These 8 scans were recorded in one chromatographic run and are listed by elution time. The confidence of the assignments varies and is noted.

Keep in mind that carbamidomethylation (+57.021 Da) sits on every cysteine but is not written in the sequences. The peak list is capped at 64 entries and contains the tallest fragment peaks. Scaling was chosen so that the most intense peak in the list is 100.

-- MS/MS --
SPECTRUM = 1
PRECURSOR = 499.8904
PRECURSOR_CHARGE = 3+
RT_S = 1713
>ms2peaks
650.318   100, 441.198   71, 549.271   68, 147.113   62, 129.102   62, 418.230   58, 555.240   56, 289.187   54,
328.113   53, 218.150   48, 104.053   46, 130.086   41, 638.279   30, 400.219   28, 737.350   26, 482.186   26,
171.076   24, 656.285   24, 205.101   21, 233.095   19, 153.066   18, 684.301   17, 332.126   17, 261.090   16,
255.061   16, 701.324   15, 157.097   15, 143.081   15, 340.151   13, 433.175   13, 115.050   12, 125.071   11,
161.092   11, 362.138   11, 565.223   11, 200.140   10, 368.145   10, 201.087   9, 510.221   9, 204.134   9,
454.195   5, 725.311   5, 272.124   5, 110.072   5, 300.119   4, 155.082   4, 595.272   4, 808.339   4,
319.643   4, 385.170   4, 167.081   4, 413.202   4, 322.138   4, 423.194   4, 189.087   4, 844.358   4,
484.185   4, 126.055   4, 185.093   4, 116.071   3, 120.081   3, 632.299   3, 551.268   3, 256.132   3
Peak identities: -
Call: not identified

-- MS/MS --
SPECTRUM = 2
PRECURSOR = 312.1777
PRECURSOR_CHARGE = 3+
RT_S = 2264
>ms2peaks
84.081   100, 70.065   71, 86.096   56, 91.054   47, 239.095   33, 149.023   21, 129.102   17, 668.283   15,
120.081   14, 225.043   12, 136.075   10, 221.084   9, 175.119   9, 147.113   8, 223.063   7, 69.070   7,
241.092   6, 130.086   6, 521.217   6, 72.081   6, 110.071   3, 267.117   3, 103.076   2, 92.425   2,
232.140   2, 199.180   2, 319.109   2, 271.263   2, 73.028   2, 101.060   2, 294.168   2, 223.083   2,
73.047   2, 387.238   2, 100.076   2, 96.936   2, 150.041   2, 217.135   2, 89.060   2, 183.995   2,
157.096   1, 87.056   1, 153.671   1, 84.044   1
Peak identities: -
Call: unknown

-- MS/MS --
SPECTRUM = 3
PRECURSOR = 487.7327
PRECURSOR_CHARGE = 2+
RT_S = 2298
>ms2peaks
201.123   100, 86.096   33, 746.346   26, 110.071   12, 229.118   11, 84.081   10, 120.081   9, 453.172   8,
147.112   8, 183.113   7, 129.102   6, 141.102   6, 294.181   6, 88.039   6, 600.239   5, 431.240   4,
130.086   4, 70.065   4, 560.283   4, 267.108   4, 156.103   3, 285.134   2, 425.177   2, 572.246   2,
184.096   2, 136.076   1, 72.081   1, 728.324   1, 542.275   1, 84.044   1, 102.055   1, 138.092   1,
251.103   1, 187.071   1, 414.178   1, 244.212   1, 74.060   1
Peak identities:
Imm-E-H2O: 84.04
Imm-K-NH3: 84.08
Imm-L/I: 86.10
a1+: 88.04
Imm-E: 102.06
Imm-H: 110.07
Imm-F: 120.08
y1-H2O+: 129.10
y1-NH3+: 130.09
y1+: 147.11
GE internal: 187.07
a2+: 201.12
b2+: 229.12
EH internal: 267.11
HF internal: 285.13
y2+: 294.18
EHF internal: 414.18
y3+: 431.24
GEEH internal: 453.17
y4-H2O+: 542.28
y4+: 560.28
y6+: 746.35
Call: DLGEEHFK (0.85)
Molecular formula: C43H63N11O15
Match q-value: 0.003
From protein: Albumin (ALB, P02769)

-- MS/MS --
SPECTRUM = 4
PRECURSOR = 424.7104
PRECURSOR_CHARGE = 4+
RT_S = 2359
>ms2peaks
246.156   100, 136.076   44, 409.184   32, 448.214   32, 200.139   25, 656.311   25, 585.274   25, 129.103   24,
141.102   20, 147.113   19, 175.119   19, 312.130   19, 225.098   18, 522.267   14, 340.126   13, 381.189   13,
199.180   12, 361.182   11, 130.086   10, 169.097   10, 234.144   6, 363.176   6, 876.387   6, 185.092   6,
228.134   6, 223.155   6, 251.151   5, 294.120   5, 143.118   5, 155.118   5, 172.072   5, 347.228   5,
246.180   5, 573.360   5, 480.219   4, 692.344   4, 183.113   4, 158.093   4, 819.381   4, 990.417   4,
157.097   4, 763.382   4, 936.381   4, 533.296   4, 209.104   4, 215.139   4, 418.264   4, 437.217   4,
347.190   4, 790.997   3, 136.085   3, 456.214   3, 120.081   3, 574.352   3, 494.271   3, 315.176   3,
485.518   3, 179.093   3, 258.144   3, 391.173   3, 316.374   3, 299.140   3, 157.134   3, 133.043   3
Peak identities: -
Call: unknown

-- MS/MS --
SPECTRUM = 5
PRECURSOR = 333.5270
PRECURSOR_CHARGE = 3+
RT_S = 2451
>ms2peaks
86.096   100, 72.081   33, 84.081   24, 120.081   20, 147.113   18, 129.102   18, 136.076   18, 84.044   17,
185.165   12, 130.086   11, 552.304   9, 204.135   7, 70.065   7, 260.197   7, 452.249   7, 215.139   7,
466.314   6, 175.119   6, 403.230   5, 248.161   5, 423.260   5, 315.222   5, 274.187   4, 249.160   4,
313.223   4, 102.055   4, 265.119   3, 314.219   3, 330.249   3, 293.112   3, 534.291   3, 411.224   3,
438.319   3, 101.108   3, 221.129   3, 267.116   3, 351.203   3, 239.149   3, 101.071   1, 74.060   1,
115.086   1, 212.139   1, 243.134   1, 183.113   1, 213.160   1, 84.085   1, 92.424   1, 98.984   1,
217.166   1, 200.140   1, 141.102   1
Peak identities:
y1++: 74.06
Imm-Q-NH3: 84.04
Imm-K-NH3: 84.08
Imm-L/I: 86.10
Imm-Q: 101.07
a1+: 101.11
Imm-F: 120.08
y1-H2O+: 129.10
y1-NH3+: 130.09
Imm-Y: 136.08
y1+: 147.11
b2-NH3+: 183.11
b2+: 200.14
b4-H2O++: 212.14
y2+: 248.16
YT internal: 265.12
b3+: 313.22
y3+: 411.22
Call: KAIQFYTK (0.55)

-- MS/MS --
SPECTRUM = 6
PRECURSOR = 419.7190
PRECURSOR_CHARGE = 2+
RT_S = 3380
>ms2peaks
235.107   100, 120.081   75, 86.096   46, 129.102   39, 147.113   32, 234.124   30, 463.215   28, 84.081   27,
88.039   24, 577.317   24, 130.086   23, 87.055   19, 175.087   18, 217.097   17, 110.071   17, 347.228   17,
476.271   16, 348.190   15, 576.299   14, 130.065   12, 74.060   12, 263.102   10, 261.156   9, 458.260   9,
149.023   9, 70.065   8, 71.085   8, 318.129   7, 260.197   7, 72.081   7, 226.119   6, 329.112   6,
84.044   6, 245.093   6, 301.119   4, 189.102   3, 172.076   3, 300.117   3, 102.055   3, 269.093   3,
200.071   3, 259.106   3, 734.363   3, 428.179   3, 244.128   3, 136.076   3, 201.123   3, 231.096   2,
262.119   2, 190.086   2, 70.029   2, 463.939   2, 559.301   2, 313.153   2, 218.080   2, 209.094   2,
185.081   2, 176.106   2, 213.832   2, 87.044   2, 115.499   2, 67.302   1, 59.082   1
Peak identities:
Imm-T: 74.06
Imm-E-H2O: 84.04
Imm-K-NH3: 84.08
Imm-L/I: 86.10
a1+: 87.06
Imm-E: 102.06
Imm-F: 120.08
y1-H2O+: 129.10
y1-NH3+: 130.09
y1+: 147.11
a2+: 234.12
b2-NH3+: 245.09
y2+: 260.20
b2+: 262.12
TES-H2O internal: 300.12
TES internal: 318.13
y3+: 347.23
y4-H2O+: 458.26
y4+: 476.27
y5+: 577.32
Call: NFTESLK (0.85)
Molecular formula: C37H59N9O13
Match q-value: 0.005
From protein: Uncharacterized protein jhp_0985 (jhp_0985, Q9ZKF3)

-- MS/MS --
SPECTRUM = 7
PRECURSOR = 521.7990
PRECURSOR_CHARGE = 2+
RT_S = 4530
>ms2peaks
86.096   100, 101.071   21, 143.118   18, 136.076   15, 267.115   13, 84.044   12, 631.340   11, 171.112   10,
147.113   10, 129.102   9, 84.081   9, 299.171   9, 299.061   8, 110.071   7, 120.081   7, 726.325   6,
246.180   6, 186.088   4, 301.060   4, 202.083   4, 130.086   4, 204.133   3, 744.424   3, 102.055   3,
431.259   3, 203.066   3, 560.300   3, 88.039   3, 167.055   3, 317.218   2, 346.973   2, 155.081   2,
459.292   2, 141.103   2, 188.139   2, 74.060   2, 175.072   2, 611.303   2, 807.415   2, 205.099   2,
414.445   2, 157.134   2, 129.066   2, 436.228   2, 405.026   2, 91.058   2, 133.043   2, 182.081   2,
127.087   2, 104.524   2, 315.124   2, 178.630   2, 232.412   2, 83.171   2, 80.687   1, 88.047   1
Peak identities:
Imm-E-H2O: 84.04
Imm-K-NH3: 84.08
Imm-L/I: 86.10
Imm-Q: 101.07
Imm-E: 102.06
y1-H2O+: 129.10
y1-NH3+: 130.09
a2+: 143.12
y1+: 147.11
b2+: 171.11
GQ internal: 186.09
b3+: 299.17
y4+: 431.26
y5+: 560.30
y6+: 631.34
y7+: 744.42
Call: LGQIAEGLNK (0.90)
Molecular formula: C45H79N13O15
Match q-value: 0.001

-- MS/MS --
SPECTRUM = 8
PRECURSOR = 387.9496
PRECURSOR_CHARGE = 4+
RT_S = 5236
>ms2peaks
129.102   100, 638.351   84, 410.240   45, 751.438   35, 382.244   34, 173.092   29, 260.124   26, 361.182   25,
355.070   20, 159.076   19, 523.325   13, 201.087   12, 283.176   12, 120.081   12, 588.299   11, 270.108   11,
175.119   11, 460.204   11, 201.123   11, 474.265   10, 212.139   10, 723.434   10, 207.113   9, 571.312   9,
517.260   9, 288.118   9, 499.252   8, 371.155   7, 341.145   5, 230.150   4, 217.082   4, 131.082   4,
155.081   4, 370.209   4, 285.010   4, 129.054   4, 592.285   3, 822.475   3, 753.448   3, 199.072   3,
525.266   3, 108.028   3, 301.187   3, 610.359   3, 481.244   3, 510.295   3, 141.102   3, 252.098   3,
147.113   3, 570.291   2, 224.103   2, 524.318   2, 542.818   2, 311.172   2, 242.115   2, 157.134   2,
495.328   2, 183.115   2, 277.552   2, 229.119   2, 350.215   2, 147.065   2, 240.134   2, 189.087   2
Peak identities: -
Call: not identified

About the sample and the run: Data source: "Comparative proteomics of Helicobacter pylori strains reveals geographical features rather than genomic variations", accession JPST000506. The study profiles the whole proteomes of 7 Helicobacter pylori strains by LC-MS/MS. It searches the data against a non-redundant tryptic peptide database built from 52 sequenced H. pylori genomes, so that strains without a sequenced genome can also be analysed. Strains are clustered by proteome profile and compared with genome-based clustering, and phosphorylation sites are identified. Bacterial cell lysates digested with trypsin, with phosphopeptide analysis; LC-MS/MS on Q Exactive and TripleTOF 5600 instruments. Experimental condition: organism: Helicobacter pylori. The proteins had been digested by trypsin.